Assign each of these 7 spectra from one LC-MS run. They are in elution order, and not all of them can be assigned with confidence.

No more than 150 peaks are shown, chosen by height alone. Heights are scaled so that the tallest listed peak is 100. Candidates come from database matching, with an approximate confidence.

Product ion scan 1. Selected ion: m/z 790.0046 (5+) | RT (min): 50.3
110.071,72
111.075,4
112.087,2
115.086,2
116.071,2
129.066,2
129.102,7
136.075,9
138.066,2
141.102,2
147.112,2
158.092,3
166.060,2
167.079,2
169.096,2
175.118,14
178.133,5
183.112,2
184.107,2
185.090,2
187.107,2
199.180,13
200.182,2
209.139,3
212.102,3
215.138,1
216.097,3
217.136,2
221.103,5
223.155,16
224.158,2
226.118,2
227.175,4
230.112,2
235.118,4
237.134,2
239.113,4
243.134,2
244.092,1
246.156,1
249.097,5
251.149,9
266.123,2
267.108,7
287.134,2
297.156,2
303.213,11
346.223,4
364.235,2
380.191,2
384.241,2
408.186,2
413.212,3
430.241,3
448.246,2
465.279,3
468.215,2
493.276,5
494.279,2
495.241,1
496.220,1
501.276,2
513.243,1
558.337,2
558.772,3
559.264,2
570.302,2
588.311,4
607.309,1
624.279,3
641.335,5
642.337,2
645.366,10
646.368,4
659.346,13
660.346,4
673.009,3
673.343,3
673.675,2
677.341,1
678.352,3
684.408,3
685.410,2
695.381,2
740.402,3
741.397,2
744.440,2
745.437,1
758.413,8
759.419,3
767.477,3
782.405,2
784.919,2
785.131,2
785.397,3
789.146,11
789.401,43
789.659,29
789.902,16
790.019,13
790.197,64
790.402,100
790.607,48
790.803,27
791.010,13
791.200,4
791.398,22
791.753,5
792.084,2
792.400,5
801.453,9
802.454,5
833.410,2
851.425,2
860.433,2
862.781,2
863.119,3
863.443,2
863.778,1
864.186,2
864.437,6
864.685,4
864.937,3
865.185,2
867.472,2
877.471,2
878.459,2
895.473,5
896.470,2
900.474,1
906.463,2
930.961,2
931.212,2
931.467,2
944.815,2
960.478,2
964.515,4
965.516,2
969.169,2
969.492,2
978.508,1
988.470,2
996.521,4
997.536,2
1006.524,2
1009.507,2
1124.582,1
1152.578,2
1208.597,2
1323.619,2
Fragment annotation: -
Best hit: none found

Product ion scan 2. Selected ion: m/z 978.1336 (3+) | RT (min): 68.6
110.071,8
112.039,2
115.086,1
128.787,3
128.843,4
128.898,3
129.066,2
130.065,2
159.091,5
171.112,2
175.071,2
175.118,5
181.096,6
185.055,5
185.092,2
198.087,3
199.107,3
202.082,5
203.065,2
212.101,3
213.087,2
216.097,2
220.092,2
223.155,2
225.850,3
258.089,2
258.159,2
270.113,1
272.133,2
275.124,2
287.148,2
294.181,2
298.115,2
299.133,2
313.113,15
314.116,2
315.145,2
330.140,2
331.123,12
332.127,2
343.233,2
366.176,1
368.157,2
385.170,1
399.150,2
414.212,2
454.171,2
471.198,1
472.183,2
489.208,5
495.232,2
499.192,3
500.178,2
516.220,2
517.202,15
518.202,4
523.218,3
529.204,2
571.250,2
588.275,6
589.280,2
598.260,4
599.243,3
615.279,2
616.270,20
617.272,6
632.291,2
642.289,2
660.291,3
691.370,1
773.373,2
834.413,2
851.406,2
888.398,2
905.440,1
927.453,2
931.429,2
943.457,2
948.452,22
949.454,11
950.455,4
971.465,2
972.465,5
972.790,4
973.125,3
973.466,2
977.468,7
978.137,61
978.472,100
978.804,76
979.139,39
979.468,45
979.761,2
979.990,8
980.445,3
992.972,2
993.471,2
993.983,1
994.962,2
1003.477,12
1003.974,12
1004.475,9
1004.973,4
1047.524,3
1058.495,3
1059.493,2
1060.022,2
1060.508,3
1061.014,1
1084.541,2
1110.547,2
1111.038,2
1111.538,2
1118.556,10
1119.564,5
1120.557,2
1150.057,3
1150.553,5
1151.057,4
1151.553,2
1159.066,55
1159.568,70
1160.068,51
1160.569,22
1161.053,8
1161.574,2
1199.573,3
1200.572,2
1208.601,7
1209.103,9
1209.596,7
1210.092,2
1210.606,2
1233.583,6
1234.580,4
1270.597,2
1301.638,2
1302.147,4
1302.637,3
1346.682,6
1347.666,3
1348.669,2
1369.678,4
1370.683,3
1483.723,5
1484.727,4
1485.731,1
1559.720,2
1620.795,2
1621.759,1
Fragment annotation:
y_1 +R 175.118
y_6 691.370
y_7 +C(cam) 851.406
y_8 +P 948.452
y_9 +V 1047.524
y_10 +A 1118.556
y_11 +D 1233.583
y_13 +HL 1483.723
y_14 +H 1620.795
y_18(2+) 1003.477
y_19(2+) +L 1060.022
y_20(2+) +T 1110.547
y_21(2+) +P 1159.066
y_22(2+) +V 1208.601
y_23(2+) +W 1301.638
b_2 +N(deam)S 203.065
b_3 +Q 331.123
b_4 +W 517.202
b_5 +V 616.270
b_8 +PTL 927.453
b_18(2+) 992.972
y_2-17 272.133
y_8-17 931.429
y_18-17(2+) 994.962
y_21-18(2+) 1150.057
y_21-17(2+) 1150.553
b_2-18 185.055
b_3-18 313.113
b_4-18 499.192
b_4-17 500.178
b_5-18 598.260
b_5-17 599.243
a_2 175.071
a_4 489.208
a_5 588.275
prec-17(3+) 972.465
prec(3+) 978.137
internal AV 171.112
internal PT-18 181.096
internal SQ-18 198.087
internal PT 199.107
internal NS 202.082
internal PN 212.101
internal SQ 216.097
internal PC(cam) 258.089
internal HH 275.124
internal QW-28 287.148
internal PNS 299.133
internal QW 315.145
internal HLD 366.176
internal QWV 414.212
imm. H 110.071
imm. W 159.091
b_3-18 isotope 314.116
b_3 isotope 332.127
b_4 isotope 518.202
a_5 isotope 589.280
b_5 isotope 617.272
y_8 isotope 949.454
y_8 2nd isotope 950.455
prec(3+) isotope 978.472
prec(3+) 2nd isotope 978.804
prec(3+) 3rd isotope 979.139
b_18(2+) isotope 993.471
y_18(2+) isotope 1003.974
y_18(2+) 2nd isotope 1004.475
y_18(2+) 3rd isotope 1004.973
y_10 isotope 1119.564
y_21-17(2+) isotope 1151.057
y_21-17(2+) 2nd isotope 1151.553
y_21(2+) isotope 1159.568
y_21(2+) 2nd isotope 1160.068
y_21(2+) 3rd isotope 1160.569
y_22(2+) isotope 1209.103
y_22(2+) 2nd isotope 1209.596
y_22(2+) 3rd isotope 1210.092
y_11 isotope 1234.580
y_23(2+) isotope 1302.147
y_13 isotope 1484.727
y_13 2nd isotope 1485.731
Best hit: N(deam)SQWVPTLPNSSHHLDAVPC(cam)STTINR, probability 90%; alternatively NSQ(deam)WVPTLPNSSHHLDAVPC(cam)STTINR, probability 10%
The doubt is over which residue is modified.

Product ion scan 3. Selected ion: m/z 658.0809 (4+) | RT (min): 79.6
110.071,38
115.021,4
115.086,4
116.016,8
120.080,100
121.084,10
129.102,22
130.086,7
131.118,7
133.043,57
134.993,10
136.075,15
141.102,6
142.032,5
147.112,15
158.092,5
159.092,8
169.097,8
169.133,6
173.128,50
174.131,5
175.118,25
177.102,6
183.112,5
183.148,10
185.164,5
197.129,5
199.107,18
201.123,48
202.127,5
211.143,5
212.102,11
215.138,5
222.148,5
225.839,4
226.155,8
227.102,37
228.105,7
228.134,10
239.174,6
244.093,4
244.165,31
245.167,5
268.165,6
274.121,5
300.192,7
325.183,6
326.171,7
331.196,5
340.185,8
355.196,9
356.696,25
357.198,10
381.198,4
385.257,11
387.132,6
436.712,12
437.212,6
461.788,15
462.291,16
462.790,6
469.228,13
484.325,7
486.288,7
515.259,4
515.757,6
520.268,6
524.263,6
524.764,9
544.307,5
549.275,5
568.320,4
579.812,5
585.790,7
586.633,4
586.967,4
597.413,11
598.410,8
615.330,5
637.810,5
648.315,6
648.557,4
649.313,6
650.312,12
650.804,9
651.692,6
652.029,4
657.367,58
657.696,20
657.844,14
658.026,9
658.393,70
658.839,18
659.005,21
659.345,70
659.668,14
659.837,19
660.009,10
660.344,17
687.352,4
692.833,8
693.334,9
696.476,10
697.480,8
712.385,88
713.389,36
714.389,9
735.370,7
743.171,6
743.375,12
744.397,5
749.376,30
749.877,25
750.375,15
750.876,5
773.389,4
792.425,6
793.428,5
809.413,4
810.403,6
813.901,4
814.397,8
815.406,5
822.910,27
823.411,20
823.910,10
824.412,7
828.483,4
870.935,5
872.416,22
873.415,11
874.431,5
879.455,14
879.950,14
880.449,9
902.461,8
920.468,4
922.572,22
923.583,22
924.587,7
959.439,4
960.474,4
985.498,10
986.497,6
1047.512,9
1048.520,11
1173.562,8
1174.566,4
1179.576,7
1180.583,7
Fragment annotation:
y_1 +K 147.112
y_2 +P 244.165
y_4 +IE 486.288
y_5 +E 615.330
y_6 +P 712.385
y_6(2+) 356.696
y_7 +C(cam) 872.416
y_7(2+) 436.712
y_8 +L 985.498
y_20(3+) 810.403
b_2 +SL 201.123
b_3 +V 300.192
b_10 1173.562
b_12(2+) +PN 692.833
b_13(2+) +I 749.376
b_14(2+) +F 822.910
b_15(2+) +L 879.455
y_1-18 129.102
y_1-17 130.086
y_2-18 226.155
y_3-18 355.196
b_2-18 183.112
b_14-18(2+) 813.901
b_14-17(2+) 814.397
b_15-17(2+) 870.935
a_2 173.128
internal PE-28 199.107
internal PN 212.102
internal PE 227.102
internal VQ 228.134
internal C(cam)L 274.121
internal PEI 340.185
internal C(cam)PE 387.132
internal PEIE 469.228
imm. F 120.080
imm. C(cam) 133.043
imm. F isotope 121.084
a_2 isotope 174.131
b_2 isotope 202.127
internal PE isotope 228.105
y_2 isotope 245.167
y_6(2+) isotope 357.198
y_7(2+) isotope 437.212
b_12(2+) isotope 693.334
y_6 isotope 713.389
y_6 2nd isotope 714.389
b_13(2+) isotope 749.877
b_13(2+) 2nd isotope 750.375
b_13(2+) 3rd isotope 750.876
b_14(2+) isotope 823.411
b_14(2+) 2nd isotope 823.910
b_14(2+) 3rd isotope 824.412
y_7 isotope 873.415
b_15(2+) isotope 879.950
b_15(2+) 2nd isotope 880.449
y_8 isotope 986.497
b_10 isotope 1174.566
Best hit: SLVQNN(deam)C(cam)LSRPNIFLC(cam)PEIEPK, probability 45%; alternatively SLVQN(deam)NC(cam)LSRPNIFLC(cam)PEIEPK, probability 40%; alternatively SLVQNNC(cam)LSRPN(deam)IFLC(cam)PEIEPK, probability 10%
The doubt is over which residue is modified.

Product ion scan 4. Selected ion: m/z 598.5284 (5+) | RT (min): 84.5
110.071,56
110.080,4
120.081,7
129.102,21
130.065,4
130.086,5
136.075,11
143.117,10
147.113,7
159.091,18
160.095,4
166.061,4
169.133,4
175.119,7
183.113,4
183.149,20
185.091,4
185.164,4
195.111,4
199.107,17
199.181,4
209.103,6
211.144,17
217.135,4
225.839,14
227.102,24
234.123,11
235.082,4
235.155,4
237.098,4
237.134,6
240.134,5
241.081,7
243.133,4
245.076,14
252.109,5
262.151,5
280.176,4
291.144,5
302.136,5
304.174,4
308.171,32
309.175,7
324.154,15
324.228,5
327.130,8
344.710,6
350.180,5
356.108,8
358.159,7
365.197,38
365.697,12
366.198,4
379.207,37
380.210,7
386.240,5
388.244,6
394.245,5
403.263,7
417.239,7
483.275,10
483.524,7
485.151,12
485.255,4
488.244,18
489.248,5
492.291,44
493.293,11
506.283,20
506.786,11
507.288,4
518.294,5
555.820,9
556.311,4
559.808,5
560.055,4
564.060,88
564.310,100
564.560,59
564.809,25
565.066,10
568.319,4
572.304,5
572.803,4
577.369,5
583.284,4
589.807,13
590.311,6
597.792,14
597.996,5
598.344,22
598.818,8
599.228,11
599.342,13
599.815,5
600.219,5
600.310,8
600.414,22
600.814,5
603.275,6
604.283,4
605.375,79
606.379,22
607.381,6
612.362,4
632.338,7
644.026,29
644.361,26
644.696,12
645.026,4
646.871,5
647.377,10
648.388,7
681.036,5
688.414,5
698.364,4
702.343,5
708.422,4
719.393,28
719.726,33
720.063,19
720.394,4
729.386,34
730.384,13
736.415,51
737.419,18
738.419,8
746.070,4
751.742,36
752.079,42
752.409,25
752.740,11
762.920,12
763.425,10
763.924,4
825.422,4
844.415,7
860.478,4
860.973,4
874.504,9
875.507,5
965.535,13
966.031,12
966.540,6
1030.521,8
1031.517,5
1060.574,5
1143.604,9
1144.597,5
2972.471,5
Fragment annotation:
y_1 +K 147.113
y_3 +QK 403.263
y_4 +D 518.294
y_5 +N 632.338
y_6 +P 729.386
y_6(2+) 365.197
y_7 +D 844.415
y_9 +SV 1030.521
y_10 +I 1143.604
y_10(2+) 572.304
y_15(2+) 860.478
y_17(2+) +PI 965.535
y_17(3+) 644.026
y_19(3+) +PE 719.393
y_20(3+) +P 751.742
b_2 +(cam)-LH 308.171
b_3 +A 379.207
b_4 +L 492.291
b_5 +L 605.375
b_6 +M 736.415
b_7(2+) +P 417.239
y_1-18 129.102
y_1-17 130.086
y_3-17 386.240
a_1 143.117
a_2 280.176
a_6 708.422
internal PI-28 183.149
internal PP 195.111
internal PE-28 199.107
internal HA 209.103
internal PI 211.144
internal PE 227.102
internal HV 237.134
internal NH 252.109
internal SVD 302.136
internal PPE 324.154
internal PII 324.228
internal DPN 327.130
internal PNDQK 583.284
internal PPEPII 647.377
internal PIIINH 688.414
imm. H 110.071
b_2 isotope 309.175
y_6(2+) isotope 365.697
y_6(2+) 2nd isotope 366.198
b_3 isotope 380.210
b_4 isotope 493.293
y_10(2+) isotope 572.803
b_5 isotope 606.379
b_5 2nd isotope 607.381
y_17(3+) isotope 644.361
y_17(3+) 2nd isotope 644.696
y_17(3+) 3rd isotope 645.026
y_19(3+) isotope 719.726
y_19(3+) 2nd isotope 720.063
y_19(3+) 3rd isotope 720.394
y_6 isotope 730.384
b_6 isotope 737.419
b_6 2nd isotope 738.419
y_20(3+) isotope 752.079
y_20(3+) 2nd isotope 752.409
y_20(3+) 3rd isotope 752.740
y_15(2+) isotope 860.973
y_17(2+) isotope 966.031
y_17(2+) 2nd isotope 966.540
y_9 isotope 1031.517
y_10 isotope 1144.597
Best hit: (cam)-LHALLMPPEPIIINHVISVDPNDQKK, probability 65%; alternatively LH(cam)ALLMPPEPIIINHVISVDPNDQKK, probability 10%
The doubt is over which residue is modified.

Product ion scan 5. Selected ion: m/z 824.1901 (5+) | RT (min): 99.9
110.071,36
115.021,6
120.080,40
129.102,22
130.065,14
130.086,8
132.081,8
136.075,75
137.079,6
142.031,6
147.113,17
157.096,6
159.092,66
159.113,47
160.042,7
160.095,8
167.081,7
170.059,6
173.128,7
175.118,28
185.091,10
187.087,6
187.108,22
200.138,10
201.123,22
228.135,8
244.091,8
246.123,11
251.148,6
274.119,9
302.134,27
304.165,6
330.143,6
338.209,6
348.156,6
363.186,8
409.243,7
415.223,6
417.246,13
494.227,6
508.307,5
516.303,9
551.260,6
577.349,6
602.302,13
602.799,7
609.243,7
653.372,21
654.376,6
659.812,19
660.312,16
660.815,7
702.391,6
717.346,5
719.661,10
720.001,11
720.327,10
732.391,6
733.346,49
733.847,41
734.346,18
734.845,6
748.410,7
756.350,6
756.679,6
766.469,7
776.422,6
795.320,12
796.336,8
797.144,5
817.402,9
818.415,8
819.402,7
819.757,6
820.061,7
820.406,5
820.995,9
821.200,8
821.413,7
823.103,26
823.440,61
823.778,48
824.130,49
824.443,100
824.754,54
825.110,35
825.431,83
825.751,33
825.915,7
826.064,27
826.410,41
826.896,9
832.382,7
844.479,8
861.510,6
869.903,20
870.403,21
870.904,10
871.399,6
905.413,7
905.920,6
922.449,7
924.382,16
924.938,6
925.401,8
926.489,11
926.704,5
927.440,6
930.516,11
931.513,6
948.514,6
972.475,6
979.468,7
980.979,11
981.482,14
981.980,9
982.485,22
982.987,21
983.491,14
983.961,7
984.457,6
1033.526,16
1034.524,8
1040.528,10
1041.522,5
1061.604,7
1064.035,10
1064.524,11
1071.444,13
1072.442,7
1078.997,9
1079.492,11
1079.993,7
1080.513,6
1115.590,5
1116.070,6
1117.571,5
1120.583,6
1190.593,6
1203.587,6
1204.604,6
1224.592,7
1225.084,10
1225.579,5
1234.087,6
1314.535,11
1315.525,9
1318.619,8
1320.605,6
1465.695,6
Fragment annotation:
y_1 +R 175.118
y_2 +E 304.165
y_3 +I 417.246
y_5 +HV 653.372
y_7 +C(cam)I 926.489
y_8 +N 1040.528
y_9 +Y 1203.587
y_9(2+) 602.302
y_10 +D 1318.619
y_10(2+) 659.812
y_11 +F 1465.695
y_11(2+) 733.346
y_12(3+) +W 551.260
y_13(2+) +S 869.903
y_14(2+) +A 905.413
y_17(2+) +PSY 1078.997
y_17(3+) 719.661
b_2 +SV 187.108
b_3 +D 302.134
b_4 +L 415.223
b_18(2+) 980.979
b_8-17 795.320
b_18-17(2+) 972.475
b_20-18(2+) 1064.035
b_23-18(2+) 1224.592
a_2 159.113
internal PS-28 157.096
internal PS-18 167.081
internal VT-28 173.128
internal PS 185.091
internal VT 201.123
internal SW-28 246.123
internal HI 251.148
internal SW 274.119
internal PSY-18 330.143
internal PSY 348.156
imm. H 110.071
imm. F 120.080
imm. Y 136.075
imm. W 159.092
imm. Y isotope 137.079
imm. W isotope 160.095
y_9(2+) isotope 602.799
y_5 isotope 654.376
y_10(2+) isotope 660.312
y_10(2+) 2nd isotope 660.815
y_17(3+) isotope 720.001
y_11(2+) isotope 733.847
y_11(2+) 2nd isotope 734.346
y_11(2+) 3rd isotope 734.845
y_13(2+) isotope 870.403
y_13(2+) 2nd isotope 870.904
y_13(2+) 3rd isotope 871.399
y_14(2+) isotope 905.920
b_18(2+) isotope 981.482
b_18(2+) 2nd isotope 981.980
y_8 isotope 1041.522
y_17(2+) isotope 1079.492
y_17(2+) 2nd isotope 1079.993
b_23-18(2+) isotope 1225.084
b_23-18(2+) 2nd isotope 1225.579
Best hit: SVDLGED(-h2o)NVTEQTNHIIIPSYASWFDYNC(cam)IHVIER, probability 40%; alternatively SVDLGE(-h2o)DNVTEQTNHIIIPSYASWFDYNC(cam)IHVIER, probability 15%; alternatively SVDLGEDNVT(-h2o)EQTNHIIIPSYASWFDYNC(cam)IHVIER, probability 10%; alternatively SVDLGEDNVTEQT(-h2o)NHIIIPSYASWFDYNC(cam)IHVIER, probability 10%
The doubt is over which residue is modified.

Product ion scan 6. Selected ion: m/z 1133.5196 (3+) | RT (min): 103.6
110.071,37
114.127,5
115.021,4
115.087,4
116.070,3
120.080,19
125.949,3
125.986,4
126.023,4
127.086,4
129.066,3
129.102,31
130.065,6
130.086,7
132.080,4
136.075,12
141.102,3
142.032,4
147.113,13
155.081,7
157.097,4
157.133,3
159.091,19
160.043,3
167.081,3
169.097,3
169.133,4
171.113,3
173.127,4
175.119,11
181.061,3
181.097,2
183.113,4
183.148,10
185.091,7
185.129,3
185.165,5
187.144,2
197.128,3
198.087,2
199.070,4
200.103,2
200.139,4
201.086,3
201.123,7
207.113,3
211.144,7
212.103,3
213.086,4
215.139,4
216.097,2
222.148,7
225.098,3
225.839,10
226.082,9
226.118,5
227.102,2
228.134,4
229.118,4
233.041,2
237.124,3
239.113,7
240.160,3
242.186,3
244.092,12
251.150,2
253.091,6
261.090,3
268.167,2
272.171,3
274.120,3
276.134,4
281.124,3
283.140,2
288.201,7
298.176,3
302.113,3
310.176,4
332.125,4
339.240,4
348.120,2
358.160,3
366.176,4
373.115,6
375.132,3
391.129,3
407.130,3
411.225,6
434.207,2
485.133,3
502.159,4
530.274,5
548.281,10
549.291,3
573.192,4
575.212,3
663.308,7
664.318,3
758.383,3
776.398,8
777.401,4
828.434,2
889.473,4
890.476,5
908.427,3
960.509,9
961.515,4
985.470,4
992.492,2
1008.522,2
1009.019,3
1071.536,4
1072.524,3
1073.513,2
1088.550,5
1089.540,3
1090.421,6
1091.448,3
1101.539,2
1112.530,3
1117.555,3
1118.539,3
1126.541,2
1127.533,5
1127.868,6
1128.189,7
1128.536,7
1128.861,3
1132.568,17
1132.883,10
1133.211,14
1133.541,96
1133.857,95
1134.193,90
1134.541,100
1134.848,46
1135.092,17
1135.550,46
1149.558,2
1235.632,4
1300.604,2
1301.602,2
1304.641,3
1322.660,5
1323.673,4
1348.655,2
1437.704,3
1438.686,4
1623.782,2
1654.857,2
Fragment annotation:
y_1 +K 147.113
y_2 +Y 310.176
y_3 +T 411.225
y_4 +H 548.281
y_5 +D 663.308
y_6 +L 776.398
y_7 +I 889.473
y_8 +A 960.509
y_9 +Q 1088.550
y_10 +F 1235.632
y_11 +S 1322.660
y_12 +D 1437.704
y_13 +W 1623.782
b_2 +EN 244.092
b_3 +M(ox) 391.129
b_12 1300.604
y_1-18 129.102
y_1-17 130.086
y_4-18 530.274
y_6-18 758.383
y_9-17 1071.536
y_11-18 1304.641
b_2-18 226.082
b_3-18 373.115
b_4-18 502.159
b_5-18 573.192
b_10-17 1112.530
a_2 216.097
prec-17(3+) 1127.533
internal SP-28 157.097
internal AI-28 157.133
internal SP-18 167.081
internal IS-28 173.127
internal IS-18 183.113
internal PL-28 183.148
internal SP 185.091
internal AI 185.129
internal QA 200.103
internal EA 201.086
internal IS 201.123
internal PL 211.144
internal DH-28 225.098
internal VE 229.118
internal HT 239.113
internal LK 242.186
internal DH 253.091
internal DW-28 274.120
internal FQ 276.134
internal ISP 298.176
internal DW 302.113
internal PLK 339.240
internal M(ox)EA 348.120
internal LDH 366.176
imm. H 110.071
imm. F 120.080
imm. Y 136.075
imm. W 159.091
y_6 isotope 777.401
y_7 isotope 890.476
y_8 isotope 961.515
prec-17(3+) isotope 1127.868
b_12 isotope 1301.602
y_11 isotope 1323.673
Best hit: ENM(ox)EAISPLKNGMVEDWDSFQAILDHTYK at M+1, probability 75%; alternatively ENMEAISPLKN(deam)GM(ox)VEDWDSFQAILDHTYK, probability 10%

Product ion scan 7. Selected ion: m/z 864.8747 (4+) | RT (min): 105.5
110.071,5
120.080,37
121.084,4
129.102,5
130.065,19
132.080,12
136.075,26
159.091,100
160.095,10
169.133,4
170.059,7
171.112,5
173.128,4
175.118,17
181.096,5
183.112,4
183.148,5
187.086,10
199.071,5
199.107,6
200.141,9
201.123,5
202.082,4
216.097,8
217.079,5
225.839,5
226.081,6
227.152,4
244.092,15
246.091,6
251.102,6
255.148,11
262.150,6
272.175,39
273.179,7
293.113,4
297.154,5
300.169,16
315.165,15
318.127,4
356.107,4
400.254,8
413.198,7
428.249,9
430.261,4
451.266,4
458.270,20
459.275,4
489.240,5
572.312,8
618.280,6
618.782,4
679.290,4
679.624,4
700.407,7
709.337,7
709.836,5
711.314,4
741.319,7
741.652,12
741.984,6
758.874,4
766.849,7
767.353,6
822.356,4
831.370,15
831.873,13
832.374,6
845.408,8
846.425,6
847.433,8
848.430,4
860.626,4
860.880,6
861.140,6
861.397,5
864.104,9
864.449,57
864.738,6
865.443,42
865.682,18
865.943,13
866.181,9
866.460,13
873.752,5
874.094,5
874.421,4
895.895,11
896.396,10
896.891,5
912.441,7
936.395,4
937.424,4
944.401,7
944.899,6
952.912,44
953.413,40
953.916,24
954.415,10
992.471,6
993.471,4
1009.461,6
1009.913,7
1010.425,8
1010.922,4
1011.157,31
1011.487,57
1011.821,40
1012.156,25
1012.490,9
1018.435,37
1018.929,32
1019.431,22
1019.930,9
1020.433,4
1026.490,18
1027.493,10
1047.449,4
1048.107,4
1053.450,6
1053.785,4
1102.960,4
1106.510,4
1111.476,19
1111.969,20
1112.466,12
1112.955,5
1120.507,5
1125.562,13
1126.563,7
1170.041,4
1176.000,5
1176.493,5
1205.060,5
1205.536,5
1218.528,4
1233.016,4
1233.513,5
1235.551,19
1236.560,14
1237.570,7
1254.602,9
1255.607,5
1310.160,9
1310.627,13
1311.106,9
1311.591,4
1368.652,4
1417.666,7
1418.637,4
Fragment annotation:
y_1 +R 175.118
y_2 +S 262.150
y_4 +PV 458.270
y_5 +N 572.312
y_6 +K 700.407
y_8 +D(-h2o)D 912.441
y_9 +N 1026.490
y_10 +V 1125.562
y_11 +E 1254.602
y_12 +Y 1417.666
y_12(2+) 709.337
y_13(2+) +D 766.849
y_14(2+) +E 831.370
y_15(2+) +E 895.895
y_16(2+) +N 952.912
y_17(2+) +M 1018.435
y_17(3+) 679.290
y_18(2+) +W 1111.476
y_18(3+) 741.319
y_19(2+) +E 1176.000
y_20(2+) +N 1233.016
b_2 +WI 300.169
b_7 845.408
b_8 +F 992.471
b_9 +N 1106.510
b_10 +E 1235.551
y_9-17 1009.461
y_16-17(2+) 944.401
y_17-17(2+) 1009.913
y_18-17(2+) 1102.960
b_10-17 1218.528
a_2 272.175
prec-17(4+) 860.626
internal DT-18 199.071
internal NE-28 216.097
internal DT 217.079
internal NE-18 226.081
internal NE 244.092
internal MN 246.091
internal YE 293.113
internal WM 318.127
imm. F 120.080
imm. Y 136.075
imm. W 159.091
imm. F isotope 121.084
imm. W isotope 160.095
a_2 isotope 273.179
y_4 isotope 459.275
y_17(3+) isotope 679.624
y_12(2+) isotope 709.836
y_18(3+) isotope 741.652
y_18(3+) 2nd isotope 741.984
y_13(2+) isotope 767.353
y_14(2+) isotope 831.873
y_14(2+) 2nd isotope 832.374
prec-17(4+) isotope 860.880
y_15(2+) isotope 896.396
y_15(2+) 2nd isotope 896.891
y_16-17(2+) isotope 944.899
y_16(2+) isotope 953.413
y_16(2+) 2nd isotope 953.916
y_16(2+) 3rd isotope 954.415
b_8 isotope 993.471
y_17(2+) isotope 1018.929
y_17(2+) 2nd isotope 1019.431
y_17(2+) 3rd isotope 1019.930
y_9 isotope 1027.493
y_18(2+) isotope 1111.969
y_18(2+) 2nd isotope 1112.466
y_10 isotope 1126.563
y_19(2+) isotope 1176.493
y_20(2+) isotope 1233.513
b_10 isotope 1236.560
b_10 2nd isotope 1237.570
y_11 isotope 1255.607
Best hit: WILDTDTFNEWMNEEDYEVND(-h2o)DKNPVSR, probability 45%; alternatively WILDTDTFNEWMNEEDYEVNDD(-h2o)KNPVSR, probability 45%
The doubt is over which residue is modified.

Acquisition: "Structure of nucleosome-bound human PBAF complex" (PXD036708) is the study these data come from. The biological material was derived from Homo sapiens. Experimental condition: strain: Expi293F; material: purified recombinant PBAF complex bound to acetylated nucleosome; treatment: DSS cross-linking with ADP-BeF3. Protein cleavage by trypsin. MS/MS on Q Exactive, fragmentation by HCD.